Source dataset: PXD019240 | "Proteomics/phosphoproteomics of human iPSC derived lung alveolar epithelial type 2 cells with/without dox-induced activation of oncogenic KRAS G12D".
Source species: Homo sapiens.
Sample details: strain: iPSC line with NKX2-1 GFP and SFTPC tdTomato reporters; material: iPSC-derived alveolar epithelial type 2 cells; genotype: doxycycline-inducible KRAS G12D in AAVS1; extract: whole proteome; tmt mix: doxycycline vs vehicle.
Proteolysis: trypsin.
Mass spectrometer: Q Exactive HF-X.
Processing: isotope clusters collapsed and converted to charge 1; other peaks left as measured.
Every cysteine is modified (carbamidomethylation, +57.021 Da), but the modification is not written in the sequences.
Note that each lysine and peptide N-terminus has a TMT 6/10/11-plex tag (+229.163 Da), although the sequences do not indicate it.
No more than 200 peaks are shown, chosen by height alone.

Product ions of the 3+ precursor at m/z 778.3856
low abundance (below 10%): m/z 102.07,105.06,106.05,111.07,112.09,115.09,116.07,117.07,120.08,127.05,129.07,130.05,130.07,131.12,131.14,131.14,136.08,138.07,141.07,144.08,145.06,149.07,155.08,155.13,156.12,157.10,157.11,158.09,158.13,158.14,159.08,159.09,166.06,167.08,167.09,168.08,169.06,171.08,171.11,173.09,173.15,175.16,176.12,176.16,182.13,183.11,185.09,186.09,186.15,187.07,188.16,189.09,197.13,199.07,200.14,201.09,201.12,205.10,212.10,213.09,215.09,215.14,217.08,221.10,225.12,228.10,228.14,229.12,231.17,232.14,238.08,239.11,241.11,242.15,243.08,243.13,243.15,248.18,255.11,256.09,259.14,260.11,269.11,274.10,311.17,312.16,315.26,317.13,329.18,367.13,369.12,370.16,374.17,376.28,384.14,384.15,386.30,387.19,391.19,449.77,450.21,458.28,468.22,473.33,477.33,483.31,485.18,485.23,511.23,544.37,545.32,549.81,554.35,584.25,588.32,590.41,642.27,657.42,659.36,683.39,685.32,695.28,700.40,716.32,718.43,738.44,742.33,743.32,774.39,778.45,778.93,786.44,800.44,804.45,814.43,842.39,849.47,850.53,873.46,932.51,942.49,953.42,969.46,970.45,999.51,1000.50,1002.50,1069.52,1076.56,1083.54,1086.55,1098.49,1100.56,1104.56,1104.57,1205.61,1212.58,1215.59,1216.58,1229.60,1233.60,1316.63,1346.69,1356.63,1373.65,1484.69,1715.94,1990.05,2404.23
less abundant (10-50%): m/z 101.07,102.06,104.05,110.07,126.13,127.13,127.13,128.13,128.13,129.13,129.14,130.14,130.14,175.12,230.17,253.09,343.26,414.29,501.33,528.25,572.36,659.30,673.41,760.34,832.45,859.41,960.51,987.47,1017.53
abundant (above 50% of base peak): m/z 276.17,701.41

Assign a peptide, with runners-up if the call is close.
LASAEMQGSELQVTMHDTR
Match probability: 99%
Alternatives: none close

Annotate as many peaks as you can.
* 701.41 = b5
* 276.17 = y2
* 832.45 = b6
* 104.05 = imm M
* 230.17 = tag ion
* 760.34 = y6
* 572.36 = b4
* 129.13 = reporter ion
* 859.41 = y7
* 110.07 = imm H
* 127.13 = reporter ion
* 128.13 = reporter ion
* 130.14 = reporter ion
* 126.13 = reporter ion
* 127.13 = reporter ion
* 129.14 = reporter ion
* 987.47 = y8
* 101.07 = imm Q
* 130.14 = reporter ion
* 1017.53 = b8
* 501.33 = b3
* 175.12 = y1
* 528.25 = y4
* 102.06 = imm E
* 128.13 = reporter ion
* 960.51 = b7
* 343.26 = b1
* 414.29 = b2
* 673.41 = a5
* 253.09 = int. HD
* 659.30 = y5
* 1100.56 = y9
* 970.45 = y8-NH3
* 1233.60 = b10
* 260.11 = int. MQ
* 1373.65 = y12
* 256.09 = int. GSE-H2O
* 391.19 = y3
* 242.15 = int. LQ
* 217.08 = int. SE
* 1086.55 = b9-H2O
* 199.07 = int. SE-H2O
* 1104.56 = b9
* 544.37 = a4
* 384.14 = int. MHD
* 315.26 = a1
* 511.23 = y4-NH3
* 554.35 = b4-H2O
* 186.09 = int. QG
* 1229.60 = y10
* 804.45 = a6
* 158.09 = y1-NH3
* 269.11 = int. MH
* 483.31 = b3-H2O
* 485.18 = int. TMHD
* 274.10 = int. GSE
* 1316.63 = y11
* 259.14 = y2-NH3
* 473.33 = a3
* 683.39 = b5-H2O
* 145.06 = int. GS
* 1216.58 = b10-NH3
* 370.16 = int. TMH
* 200.14 = int. QV-CO
* 183.11 = int. VT-H2O
* 999.51 = b8-H2O
* 932.51 = a7
* 225.12 = int. EL-H2O
* 231.17 = tag ion 13C
* 1205.61 = a10
* 215.14 = int. EL-CO
* 814.43 = b6-H2O
* 1215.59 = b10-H2O
* 311.17 = int. QVT-H2O
* 374.17 = y3-NH3
* 189.09 = int. SE-CO
* 387.19 = int. GSEL
* 127.05 = int. GS-H2O
* 1346.69 = b11
* 105.06 = imm M 13C
* 201.09 = int. AE
* 201.12 = int. VT
* 743.32 = y6-NH3
* 1076.56 = a9
* 317.13 = int. MQG
* 329.18 = int. QVT
* 112.09 = imm R-NH3
* 386.30 = a2
* 1484.69 = y13-NH3
* 228.14 = int. QV
* 131.14 = reporter ion
* 842.39 = y7-NH3
* 1356.63 = y12-NH3
* 243.13 = int. EL
* 176.12 = y1 13C
* 969.46 = y8-H2O
* 942.49 = b7-H2O
* 159.08 = int. AS
* 1000.50 = b8-NH3
* 642.27 = y5-NH3
* 111.07 = imm H 13C
* 141.07 = int. AS-H2O
* 1083.54 = y9-NH3
* 742.33 = y6-H2O
* 117.07 = int. GS-CO
* 241.11 = int. MH-CO
* 157.11 = y1-H2O
* 102.07 = imm Q 13C
* 485.23 = y8-H2O^2
* 131.14 = reporter ion
* 243.15 = int. LQ 13C
* 173.09 = int. AE-CO

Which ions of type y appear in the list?
y1, y2, y3, y4, y5, y6, y7, y8, y9, y10, y11 and y12.

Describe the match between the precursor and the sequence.
The mass error is -0.2 ppm, as the calculated m/z is 778.3857.